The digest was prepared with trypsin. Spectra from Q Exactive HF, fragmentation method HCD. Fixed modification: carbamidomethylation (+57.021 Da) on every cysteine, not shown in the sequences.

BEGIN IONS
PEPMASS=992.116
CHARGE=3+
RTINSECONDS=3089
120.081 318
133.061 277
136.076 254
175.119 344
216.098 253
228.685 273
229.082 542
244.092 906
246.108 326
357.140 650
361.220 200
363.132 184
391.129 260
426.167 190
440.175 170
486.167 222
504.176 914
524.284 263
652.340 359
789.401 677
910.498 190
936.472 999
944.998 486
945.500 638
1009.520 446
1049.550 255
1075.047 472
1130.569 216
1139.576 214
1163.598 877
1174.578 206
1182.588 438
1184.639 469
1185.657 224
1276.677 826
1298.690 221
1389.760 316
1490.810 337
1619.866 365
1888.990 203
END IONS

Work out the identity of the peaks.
{"175.12": "y1", "361.22": "y3", "524.28": "y4", "652.34": "y5", "789.40": "y6", "936.47": "y7", "1049.55": "y8", "1163.60": "y9", "1276.68": "y10", "1389.76": "y11", "1490.81": "y12", "1619.87": "y13", "910.50": "y15 2+", "229.08": "b2", "357.14": "b3", "504.18": "b4", "440.18": "b4-CH4SO", "486.17": "b4-H2O", "216.10": "internal SQ", "244.09": "internal DQ", "363.13": "internal QM[Oxidation]S", "391.13": "internal DQM[Oxidation]", "120.08": "imm. F", "136.08": "imm. Y"}

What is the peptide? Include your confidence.
[Acetyl]-ADQM[Oxidation]SQM[Oxidation]ECSIETIINIFHQYSVR
Probability correct: 99%

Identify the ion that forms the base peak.
At m/z 936.472: y7, corresponding to the last 7 residues (FHQYSVR), charge 1+.

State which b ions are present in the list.
b2, b3 and b4.

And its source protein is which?
Protein S100-A9 (A0A8D1FV20), residues 80 to 103; it is shared, with other genes numbering 2.